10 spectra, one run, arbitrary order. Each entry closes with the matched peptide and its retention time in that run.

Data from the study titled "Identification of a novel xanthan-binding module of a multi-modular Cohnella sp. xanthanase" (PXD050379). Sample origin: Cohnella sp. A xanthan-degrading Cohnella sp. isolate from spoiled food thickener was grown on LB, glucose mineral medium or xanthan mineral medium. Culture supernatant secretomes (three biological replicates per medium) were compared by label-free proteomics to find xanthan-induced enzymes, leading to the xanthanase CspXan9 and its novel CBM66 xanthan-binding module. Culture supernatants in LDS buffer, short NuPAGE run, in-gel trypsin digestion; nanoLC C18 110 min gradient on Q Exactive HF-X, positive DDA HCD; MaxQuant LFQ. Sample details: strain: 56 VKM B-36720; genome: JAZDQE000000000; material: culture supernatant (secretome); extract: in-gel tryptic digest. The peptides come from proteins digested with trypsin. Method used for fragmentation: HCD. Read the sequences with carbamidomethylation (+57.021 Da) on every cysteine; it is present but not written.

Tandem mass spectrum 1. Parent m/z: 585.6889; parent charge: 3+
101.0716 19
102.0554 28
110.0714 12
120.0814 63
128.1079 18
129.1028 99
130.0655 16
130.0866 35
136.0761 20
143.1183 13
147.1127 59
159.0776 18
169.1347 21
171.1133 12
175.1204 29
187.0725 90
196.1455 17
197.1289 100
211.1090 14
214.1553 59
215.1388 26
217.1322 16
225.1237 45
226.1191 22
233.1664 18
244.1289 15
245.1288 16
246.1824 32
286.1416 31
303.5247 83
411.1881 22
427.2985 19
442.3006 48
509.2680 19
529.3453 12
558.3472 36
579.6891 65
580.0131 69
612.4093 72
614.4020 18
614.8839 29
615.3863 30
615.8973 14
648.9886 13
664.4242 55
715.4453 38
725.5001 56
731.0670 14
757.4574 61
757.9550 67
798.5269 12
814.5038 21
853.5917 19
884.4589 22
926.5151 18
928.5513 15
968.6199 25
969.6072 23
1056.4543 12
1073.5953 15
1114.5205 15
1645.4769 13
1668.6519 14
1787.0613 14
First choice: QLGEVLFDKLGLPVVK
Estimated confidence: high
Annotation:
101.0716 → a1
102.0554 → imm(E)
120.0814 → imm(F)
129.1028 → y1-H2O
130.0866 → y1-NH3
143.1183 → int LG-CO
147.1127 → y1
159.0776 → int GE-CO
169.1347 → int PV-CO
171.1133 → int LG
187.0725 → int GE
197.1289 → int PV
214.1553 → a2
225.1237 → b2-NH3
244.1289 → int DK
246.1824 → y2
286.1416 → int GEV
411.1881 → b4-NH3
427.2985 → y8++
442.3006 → y4
558.3472 → y10++
579.6891 → precursor-H2O+++
580.0131 → precursor-NH3+++
612.4093 → y6
614.8839 → y11++
615.3863 → y11++ isotope
664.4242 → y12++
725.5001 → y7
757.4574 → y14++
757.9550 → y14++ isotope
853.5917 → y8
884.4589 → b8-H2O
968.6199 → y9
Eluted at 60.6 min

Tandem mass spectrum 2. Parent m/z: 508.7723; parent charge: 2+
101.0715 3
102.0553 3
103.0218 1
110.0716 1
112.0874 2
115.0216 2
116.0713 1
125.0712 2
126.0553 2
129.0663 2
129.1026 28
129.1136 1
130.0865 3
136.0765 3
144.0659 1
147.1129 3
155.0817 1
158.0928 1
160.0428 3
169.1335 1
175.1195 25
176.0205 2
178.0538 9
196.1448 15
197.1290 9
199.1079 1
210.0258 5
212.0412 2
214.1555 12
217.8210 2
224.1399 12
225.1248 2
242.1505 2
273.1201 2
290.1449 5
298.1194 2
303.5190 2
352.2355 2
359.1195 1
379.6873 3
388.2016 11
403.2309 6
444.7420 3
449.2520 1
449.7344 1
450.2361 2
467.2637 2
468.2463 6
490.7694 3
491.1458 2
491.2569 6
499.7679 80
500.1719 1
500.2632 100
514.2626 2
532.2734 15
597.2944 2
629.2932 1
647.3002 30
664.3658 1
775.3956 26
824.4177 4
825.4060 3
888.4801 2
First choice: QLKDEIDR
Estimated confidence: high
Annotation:
101.0715 → a1
102.0553 → imm(E)
112.0874 → imm(R-NH3)
129.1136 → imm(R)
158.0928 → y1-NH3
175.1195 → y1
214.1555 → a2
224.1399 → b2-H2O
225.1248 → b2-NH3
242.1505 → b2
273.1201 → y2-NH3
290.1449 → y2
352.2355 → b3-H2O
379.6873 → y6-NH3++
388.2016 → y6++
403.2309 → y3
444.7420 → y7++
467.2637 → b4-H2O
468.2463 → b4-NH3
499.7679 → precursor-H2O++
500.2632 → precursor-NH3++
514.2626 → y4-H2O
532.2734 → y4
597.2944 → b5-NH3
629.2932 → y5-H2O
647.3002 → y5
775.3956 → y6
824.4177 → b7-H2O
825.4060 → b7-NH3
888.4801 → y7
Eluted at 28.6 min

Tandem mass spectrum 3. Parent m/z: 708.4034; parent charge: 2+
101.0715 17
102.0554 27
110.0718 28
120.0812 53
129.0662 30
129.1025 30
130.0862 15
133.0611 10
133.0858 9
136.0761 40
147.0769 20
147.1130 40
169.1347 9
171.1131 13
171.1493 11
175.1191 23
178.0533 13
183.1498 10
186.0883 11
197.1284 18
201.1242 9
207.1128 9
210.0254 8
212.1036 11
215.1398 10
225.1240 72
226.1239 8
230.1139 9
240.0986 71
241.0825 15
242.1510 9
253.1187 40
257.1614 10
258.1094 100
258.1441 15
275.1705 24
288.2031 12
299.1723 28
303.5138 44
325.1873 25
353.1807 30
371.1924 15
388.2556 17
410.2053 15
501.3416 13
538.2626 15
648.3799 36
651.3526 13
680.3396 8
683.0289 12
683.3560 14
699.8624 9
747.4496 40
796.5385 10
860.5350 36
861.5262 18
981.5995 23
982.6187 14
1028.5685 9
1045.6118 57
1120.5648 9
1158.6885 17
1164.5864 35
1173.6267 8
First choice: EQIGQLVM[+15.9949]LLQK
Estimated confidence: high
Annotation:
101.0715 → imm(Q)
102.0554 → a1
129.1025 → y1-H2O
130.0862 → y1-NH3
147.1130 → y1
171.1131 → int IG
186.0883 → int GQ
230.1139 → a2
240.0986 → b2-H2O
241.0825 → b2-NH3
242.1510 → int QI
257.1614 → y2-H2O
258.1094 → b2
258.1441 → y2-NH3
275.1705 → y2
299.1723 → int QIG
353.1807 → b3-H2O
371.1924 → b3
388.2556 → y3
410.2053 → b4-H2O
501.3416 → y4
538.2626 → b5-H2O
648.3799 → y5
651.3526 → b6-H2O
747.4496 → y6
860.5350 → y7
1028.5685 → y9-NH3
1045.6118 → y9
1158.6885 → y10
Eluted at 58.1 min

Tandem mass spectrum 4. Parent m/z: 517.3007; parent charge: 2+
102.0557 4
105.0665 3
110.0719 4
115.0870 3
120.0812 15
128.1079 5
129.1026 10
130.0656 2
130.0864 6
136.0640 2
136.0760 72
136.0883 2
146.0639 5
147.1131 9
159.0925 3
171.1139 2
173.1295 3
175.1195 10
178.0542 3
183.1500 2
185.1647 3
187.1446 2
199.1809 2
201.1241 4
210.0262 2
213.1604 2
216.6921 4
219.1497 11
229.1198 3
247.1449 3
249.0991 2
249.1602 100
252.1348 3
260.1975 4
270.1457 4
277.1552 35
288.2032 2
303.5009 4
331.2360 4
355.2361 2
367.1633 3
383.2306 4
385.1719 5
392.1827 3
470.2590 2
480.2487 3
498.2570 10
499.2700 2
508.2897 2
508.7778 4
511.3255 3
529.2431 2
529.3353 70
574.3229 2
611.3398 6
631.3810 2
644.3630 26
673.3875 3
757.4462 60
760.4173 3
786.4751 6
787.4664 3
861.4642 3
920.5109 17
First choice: LYIDPTALK
Estimated confidence: high
Annotation:
129.1026 → y1-H2O
130.0864 → y1-NH3
136.0760 → imm(Y)
147.1131 → y1
201.1241 → int ID-CO
229.1198 → int ID
249.1602 → a2
252.1348 → int PTA-H2O
260.1975 → y2
270.1457 → int PTA
277.1552 → b2
331.2360 → y3
383.2306 → int PTAL
385.1719 → int DPTA
392.1827 → int YID
511.3255 → y5-H2O
529.3353 → y5
644.3630 → y6
757.4462 → y7
920.5109 → y8
Eluted at 49.9 min

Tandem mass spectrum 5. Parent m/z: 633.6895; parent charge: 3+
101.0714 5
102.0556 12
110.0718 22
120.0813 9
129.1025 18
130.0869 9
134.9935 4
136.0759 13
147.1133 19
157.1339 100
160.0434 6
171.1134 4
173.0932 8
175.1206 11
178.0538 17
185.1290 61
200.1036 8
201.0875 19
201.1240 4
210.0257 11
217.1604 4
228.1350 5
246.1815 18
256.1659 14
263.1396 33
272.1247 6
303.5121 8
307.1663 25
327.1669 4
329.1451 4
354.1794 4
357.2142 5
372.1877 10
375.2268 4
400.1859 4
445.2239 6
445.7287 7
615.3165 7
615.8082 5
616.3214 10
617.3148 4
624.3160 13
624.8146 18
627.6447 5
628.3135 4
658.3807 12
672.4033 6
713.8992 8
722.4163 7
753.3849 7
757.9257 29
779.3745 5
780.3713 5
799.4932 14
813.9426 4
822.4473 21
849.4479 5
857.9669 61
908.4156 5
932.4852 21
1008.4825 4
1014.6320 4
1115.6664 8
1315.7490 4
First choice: AIAEAQAETSKPTLIEVK
Estimated confidence: high
Annotation:
101.0714 → imm(Q)
102.0556 → imm(E)
129.1025 → y1-H2O
130.0869 → y1-NH3
147.1133 → y1
157.1339 → a2
173.0932 → int AE-CO
185.1290 → b2
200.1036 → int AQ
201.0875 → int AE
246.1815 → y2
256.1659 → b3
272.1247 → int AEA
329.1451 → int EAQ
357.2142 → y3-H2O
375.2268 → y3
400.1859 → int AEAQ
658.3807 → y12++
713.8992 → y13-NH3++
757.9257 → y14++
799.4932 → y7
813.9426 → y15-NH3++
822.4473 → y15++
849.4479 → y16-NH3++
857.9669 → y16++
1115.6664 → y10
1315.7490 → y12
Eluted at 42.7 min

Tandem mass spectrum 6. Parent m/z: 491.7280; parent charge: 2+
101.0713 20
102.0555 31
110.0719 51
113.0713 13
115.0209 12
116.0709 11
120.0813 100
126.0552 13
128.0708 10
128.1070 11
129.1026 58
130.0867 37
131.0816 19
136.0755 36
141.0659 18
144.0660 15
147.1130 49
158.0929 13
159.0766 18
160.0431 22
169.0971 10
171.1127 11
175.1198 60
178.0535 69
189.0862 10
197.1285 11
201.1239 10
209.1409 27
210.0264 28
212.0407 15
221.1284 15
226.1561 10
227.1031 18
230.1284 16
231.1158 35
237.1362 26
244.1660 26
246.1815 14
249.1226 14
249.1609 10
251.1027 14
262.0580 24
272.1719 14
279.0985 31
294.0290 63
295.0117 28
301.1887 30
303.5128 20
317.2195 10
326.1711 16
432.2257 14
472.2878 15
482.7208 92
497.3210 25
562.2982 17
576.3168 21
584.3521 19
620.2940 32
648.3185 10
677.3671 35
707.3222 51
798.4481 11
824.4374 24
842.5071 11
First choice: QFSGMMGPK
Estimated confidence: high
Annotation:
101.0713 → a1
120.0813 → imm(F)
129.1026 → y1-H2O
130.0867 → y1-NH3
147.1130 → y1
226.1561 → y2-H2O
244.1660 → y2
301.1887 → y3
432.2257 → y4
482.7208 → precursor-H2O++
620.2940 → y6
707.3222 → y7
Eluted at 38.3 min

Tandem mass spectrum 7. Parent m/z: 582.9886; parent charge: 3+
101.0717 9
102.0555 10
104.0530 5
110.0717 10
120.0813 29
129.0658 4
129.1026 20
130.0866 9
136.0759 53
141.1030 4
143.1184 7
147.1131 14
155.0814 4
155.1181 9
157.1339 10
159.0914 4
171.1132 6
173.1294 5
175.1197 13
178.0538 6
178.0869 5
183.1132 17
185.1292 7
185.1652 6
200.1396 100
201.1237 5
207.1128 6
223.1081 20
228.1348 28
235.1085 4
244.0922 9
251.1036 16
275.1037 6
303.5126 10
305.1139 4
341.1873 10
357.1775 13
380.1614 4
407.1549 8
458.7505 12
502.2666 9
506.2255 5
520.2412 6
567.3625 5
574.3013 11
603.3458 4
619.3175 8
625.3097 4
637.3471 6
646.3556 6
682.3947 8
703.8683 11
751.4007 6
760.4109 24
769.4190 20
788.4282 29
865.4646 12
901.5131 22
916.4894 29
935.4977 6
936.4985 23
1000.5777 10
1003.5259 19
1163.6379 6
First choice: NILDQYVIGQEQAKK
Estimated confidence: high
Annotation:
101.0717 → imm(Q)
102.0555 → imm(E)
129.1026 → y1-H2O
130.0866 → y1-NH3
136.0759 → imm(Y)
143.1184 → int IG-CO
147.1131 → y1
171.1132 → int IG
200.1396 → a2
228.1348 → b2
244.0922 → int DQ
357.1775 → int LDQ
407.1549 → int DQY
506.2255 → int DQYV
520.2412 → int LDQY
603.3458 → y5
637.3471 → y11-H2O++
646.3556 → y11++
703.8683 → y12++
751.4007 → y13-H2O++
760.4109 → y13++
788.4282 → y7
901.5131 → y8
1000.5777 → y9
1163.6379 → y10
Probable second peptide in the scan: YSFSDIIGHK, charge 2, m/z 583.80; its peaks: b2 251.1036, y5 567.3625, y6 682.3947, y7 769.4190, y8 916.4894, y9 1003.5259
Eluted at 48.5 min

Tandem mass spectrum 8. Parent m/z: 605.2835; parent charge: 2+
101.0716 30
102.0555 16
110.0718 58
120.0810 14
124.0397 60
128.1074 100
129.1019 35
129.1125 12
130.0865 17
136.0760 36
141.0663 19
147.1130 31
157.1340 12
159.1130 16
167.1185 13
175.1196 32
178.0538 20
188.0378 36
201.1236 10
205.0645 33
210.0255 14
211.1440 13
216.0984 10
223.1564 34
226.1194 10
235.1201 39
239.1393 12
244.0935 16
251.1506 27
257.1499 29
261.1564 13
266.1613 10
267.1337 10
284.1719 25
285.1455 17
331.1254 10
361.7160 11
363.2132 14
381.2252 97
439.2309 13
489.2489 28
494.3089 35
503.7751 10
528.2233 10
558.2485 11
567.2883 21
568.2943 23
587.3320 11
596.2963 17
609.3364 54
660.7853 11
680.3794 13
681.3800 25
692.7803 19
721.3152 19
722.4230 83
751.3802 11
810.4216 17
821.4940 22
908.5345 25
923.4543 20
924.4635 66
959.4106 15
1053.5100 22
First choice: HICFYPMNK
Estimated confidence: high
Annotation:
110.0718 → imm(H)
120.0810 → imm(F)
129.1019 → y1-H2O
130.0865 → y1-NH3
136.0760 → imm(Y)
147.1130 → y1
223.1564 → a2
251.1506 → b2
261.1564 → y2
489.2489 → y4
558.2485 → b4
721.3152 → b5
959.4106 → y7
Probable second peptide in the scan: GM[+15.9949]M[+15.9949]TTIHSYTNDQSVLDLPHK, charge 4, m/z 605.79; its peaks: b2 205.0645, y2 284.1719, y3 381.2252, y4 494.3089, y5 609.3364, y6 722.4230, y7 821.4940
Eluted at 42.5 min

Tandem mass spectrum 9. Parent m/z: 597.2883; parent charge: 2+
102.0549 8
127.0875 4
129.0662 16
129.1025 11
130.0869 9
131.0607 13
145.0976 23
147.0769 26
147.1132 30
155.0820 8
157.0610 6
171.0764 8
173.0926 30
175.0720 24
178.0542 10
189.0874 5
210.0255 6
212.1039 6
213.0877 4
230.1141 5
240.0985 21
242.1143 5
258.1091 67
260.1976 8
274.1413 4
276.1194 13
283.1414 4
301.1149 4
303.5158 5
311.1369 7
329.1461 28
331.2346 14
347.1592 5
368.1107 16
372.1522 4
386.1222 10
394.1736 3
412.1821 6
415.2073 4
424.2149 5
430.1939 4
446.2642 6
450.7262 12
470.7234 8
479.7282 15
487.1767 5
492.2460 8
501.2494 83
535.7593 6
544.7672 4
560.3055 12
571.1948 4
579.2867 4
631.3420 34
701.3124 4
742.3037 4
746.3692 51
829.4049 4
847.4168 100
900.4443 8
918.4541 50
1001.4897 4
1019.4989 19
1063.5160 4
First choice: SSTATDANDAIK
Estimated confidence: high
Annotation:
129.1025 → y1-H2O
130.0869 → y1-NH3
145.0976 → int TA-CO
147.0769 → a2
147.1132 → y1
155.0820 → int TA-H2O
157.0610 → b2-H2O
171.0764 → int ST-H2O
173.0926 → int TA
175.0720 → b2
189.0874 → int ST
258.1091 → b3-H2O
260.1976 → y2
274.1413 → int TAT
276.1194 → b3
301.1149 → int DAN
329.1461 → b4-H2O
331.2346 → y3
347.1592 → b4
372.1522 → int ANDA
415.2073 → y8-H2O++
424.2149 → y8++
430.1939 → b5-H2O
446.2642 → y4
450.7262 → y9-H2O++
501.2494 → y10-H2O++
544.7672 → y11-H2O++
560.3055 → y5
631.3420 → y6
746.3692 → y7
829.4049 → y8-H2O
847.4168 → y8
900.4443 → y9-H2O
918.4541 → y9
1001.4897 → y10-H2O
1019.4989 → y10
Eluted at 26.7 min

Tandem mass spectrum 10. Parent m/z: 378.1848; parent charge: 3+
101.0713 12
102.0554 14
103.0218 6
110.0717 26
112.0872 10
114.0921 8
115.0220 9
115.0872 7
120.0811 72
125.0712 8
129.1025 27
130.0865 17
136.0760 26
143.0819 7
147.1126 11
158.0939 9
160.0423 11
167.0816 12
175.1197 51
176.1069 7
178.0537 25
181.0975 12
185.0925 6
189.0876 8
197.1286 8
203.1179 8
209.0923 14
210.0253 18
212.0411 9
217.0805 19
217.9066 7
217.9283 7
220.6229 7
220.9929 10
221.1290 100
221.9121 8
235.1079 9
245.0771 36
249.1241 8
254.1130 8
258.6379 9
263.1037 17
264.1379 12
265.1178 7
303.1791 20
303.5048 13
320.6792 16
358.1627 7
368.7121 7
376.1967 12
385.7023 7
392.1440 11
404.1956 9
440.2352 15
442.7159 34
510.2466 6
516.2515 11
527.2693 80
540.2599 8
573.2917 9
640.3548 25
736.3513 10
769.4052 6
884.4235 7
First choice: TFDEISHQR
Estimated confidence: high
Annotation:
101.0713 → imm(Q)
102.0554 → imm(E)
110.0717 → imm(H)
112.0872 → imm(R-NH3)
120.0811 → imm(F)
158.0939 → y1-NH3
175.1197 → y1
217.0805 → int DE-CO
220.6229 → y3++
221.1290 → a2
235.1079 → int FD-CO
245.0771 → int DE
249.1241 → b2
263.1037 → int FD
264.1379 → y4++
303.1791 → y2
320.6792 → y5++
358.1627 → int DEI
376.1967 → y6-H2O++
392.1440 → int FDE
440.2352 → y3
442.7159 → y7++
510.2466 → y4-NH3
516.2515 → y8++
527.2693 → y4
640.3548 → y5
769.4052 → y6
884.4235 → y7
Eluted at 30.2 min